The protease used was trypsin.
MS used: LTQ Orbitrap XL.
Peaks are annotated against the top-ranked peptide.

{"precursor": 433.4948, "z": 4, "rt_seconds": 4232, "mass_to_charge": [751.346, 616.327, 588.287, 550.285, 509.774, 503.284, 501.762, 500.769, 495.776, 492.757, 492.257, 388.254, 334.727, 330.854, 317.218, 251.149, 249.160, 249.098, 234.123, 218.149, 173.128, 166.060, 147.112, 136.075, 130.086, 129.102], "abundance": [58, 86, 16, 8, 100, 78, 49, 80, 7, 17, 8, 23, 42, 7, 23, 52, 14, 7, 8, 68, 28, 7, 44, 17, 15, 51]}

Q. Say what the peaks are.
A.
147.112: y1
218.149: y2
317.218: y3
388.254: y4
503.284: y5
509.774: b8++
129.102: y1-H2O
130.086: y1-NH3
249.098: b2-H2O
500.769: b8-H2O++

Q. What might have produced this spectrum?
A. EHRKPEQLPLDAVAK 0.90

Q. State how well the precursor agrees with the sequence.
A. Calculated m/z: 433.4942; error: +1.5 ppm.

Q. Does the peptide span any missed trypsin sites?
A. Yes, 1: after R3.